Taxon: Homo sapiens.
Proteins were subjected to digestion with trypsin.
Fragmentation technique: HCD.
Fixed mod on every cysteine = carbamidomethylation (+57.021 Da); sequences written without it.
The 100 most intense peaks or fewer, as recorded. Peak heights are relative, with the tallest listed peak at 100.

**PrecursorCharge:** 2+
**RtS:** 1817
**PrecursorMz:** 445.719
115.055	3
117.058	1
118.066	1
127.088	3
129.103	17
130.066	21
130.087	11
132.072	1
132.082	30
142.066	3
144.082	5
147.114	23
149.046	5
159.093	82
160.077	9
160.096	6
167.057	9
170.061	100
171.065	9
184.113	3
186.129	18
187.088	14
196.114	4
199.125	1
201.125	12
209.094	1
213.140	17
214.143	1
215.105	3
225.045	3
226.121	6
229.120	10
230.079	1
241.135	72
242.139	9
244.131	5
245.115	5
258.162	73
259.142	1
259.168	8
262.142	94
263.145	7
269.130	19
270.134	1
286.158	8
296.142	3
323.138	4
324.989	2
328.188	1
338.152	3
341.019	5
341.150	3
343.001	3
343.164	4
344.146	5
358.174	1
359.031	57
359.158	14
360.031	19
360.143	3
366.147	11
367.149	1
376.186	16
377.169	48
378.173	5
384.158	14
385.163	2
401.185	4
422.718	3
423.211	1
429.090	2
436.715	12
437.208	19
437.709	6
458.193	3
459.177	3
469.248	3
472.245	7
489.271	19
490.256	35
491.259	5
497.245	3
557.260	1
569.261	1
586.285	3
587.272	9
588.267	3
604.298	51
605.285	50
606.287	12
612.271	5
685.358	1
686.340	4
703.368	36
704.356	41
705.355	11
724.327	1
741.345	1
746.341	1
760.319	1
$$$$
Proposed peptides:
- WVDIN(deam)DK, probability 98%
Elemental formula: C40H59N9O14 | Explained intensity: 50% | Bonds covered: 6 of 6 | Species: Homo sapiens
What each peak is: 147.11 y1 +K; 262.14 y2 +D; 377.17 y3 +N(deam); 490.26 y4 +I; 605.29 y5 +D; 704.36 y6 +V; 286.16 b2 +WV; 401.19 b3 +D; 129.10 y1-H2O; 130.09 y1-NH3; 244.13 y2-H2O; 245.12 y2-NH3; 359.16 y3-H2O; 360.14 y3-NH3; 472.25 y4-H2O; 587.27 y5-H2O; 686.34 y6-H2O; 612.27 b5-NH3; 258.16 a2; 436.72 prec-H2O²⁺; 437.21 prec-NH3²⁺; 201.13 internal DI-CO; 215.11 internal VD; 229.12 internal DI; 328.19 internal VDI; 344.15 internal DIN(deam); 459.18 internal DIN(deam)D; 159.09 immonium W; 160.10 immonium W M+1; 259.17 a2 M+1; 263.15 y2 M+1; 378.17 y3 M+1; 437.71 prec-NH3²⁺ M+1; 491.26 y4 M+1; 606.29 y5 M+1; 705.36 y6 M+1